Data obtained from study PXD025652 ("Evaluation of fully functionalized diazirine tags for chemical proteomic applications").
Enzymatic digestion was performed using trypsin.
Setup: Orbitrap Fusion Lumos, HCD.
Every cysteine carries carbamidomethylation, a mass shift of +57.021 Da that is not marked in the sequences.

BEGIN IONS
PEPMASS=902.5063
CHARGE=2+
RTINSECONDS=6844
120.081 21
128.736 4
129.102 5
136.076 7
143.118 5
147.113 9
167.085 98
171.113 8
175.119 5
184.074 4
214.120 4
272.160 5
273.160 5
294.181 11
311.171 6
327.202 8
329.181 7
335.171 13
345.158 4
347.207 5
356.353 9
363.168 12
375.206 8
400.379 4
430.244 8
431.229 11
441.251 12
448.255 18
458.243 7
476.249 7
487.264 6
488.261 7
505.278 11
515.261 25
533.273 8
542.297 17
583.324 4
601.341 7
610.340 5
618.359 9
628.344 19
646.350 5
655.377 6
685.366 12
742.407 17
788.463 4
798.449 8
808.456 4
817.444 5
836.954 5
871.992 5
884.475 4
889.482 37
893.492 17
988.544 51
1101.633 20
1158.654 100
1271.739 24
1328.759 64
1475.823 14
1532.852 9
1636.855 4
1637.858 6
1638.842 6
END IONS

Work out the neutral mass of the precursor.
By the relation M = (m/z − 1.00728) × 2, M is 1802.998 Da.

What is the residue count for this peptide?
It has 17 residues.

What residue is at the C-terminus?
Lysine, symbol K.

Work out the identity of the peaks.
imm(F) 120.081; y1-18 129.102; a2 143.118; y1 147.113; b2 171.113; b3 272.160; y2 294.181; b4-18 311.171; b4 329.181; internal GTGF 363.168; y3 441.251; a5 448.255; b5-18 458.243; b5 476.249; a6 505.278; b6-18 515.261; b6 533.273; y4 542.297; a7 618.359; b7-18 628.344; b7 646.350; y5 655.377; b8-18 685.366; y6 742.407; b9-18 798.449; y15-18^2 808.456; y15^2 817.444; y16-18^2 836.954; y7 889.482; precursor-18^2 893.492; y8 988.544; y9 1101.633; y10 1158.654; y11 1271.739; y12 1328.759; y13 1475.823; y14 1532.852

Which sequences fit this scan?
IGTGFGLGIVFSLTFFK (0.99)

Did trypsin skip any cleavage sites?
No missed cleavages.

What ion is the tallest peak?
m/z 1158.654 = y10; the last 10 residues (GIVFSLTFFK), charge 1+.